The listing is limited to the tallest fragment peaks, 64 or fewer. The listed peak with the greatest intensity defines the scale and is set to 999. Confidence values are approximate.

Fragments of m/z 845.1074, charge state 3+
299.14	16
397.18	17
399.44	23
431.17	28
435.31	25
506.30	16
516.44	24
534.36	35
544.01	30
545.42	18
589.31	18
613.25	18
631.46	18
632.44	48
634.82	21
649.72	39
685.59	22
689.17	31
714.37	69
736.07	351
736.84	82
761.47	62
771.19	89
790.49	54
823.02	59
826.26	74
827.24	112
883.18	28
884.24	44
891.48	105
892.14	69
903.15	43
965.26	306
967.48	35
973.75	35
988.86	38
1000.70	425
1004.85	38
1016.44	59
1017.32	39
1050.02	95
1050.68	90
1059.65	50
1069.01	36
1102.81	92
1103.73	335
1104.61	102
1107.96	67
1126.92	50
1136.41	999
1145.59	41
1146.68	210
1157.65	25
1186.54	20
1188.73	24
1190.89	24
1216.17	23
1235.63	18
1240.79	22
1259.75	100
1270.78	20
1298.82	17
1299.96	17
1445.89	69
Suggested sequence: not identified
Neutral mass: 2532.300 Da

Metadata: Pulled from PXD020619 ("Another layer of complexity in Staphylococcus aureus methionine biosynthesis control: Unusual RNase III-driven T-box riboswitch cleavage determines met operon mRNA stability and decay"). Organism: Staphylococcus aureus subsp. aureus str. Newman. The proteins underwent trypsin digestion. Fragment tolerance: 0.5 m/z.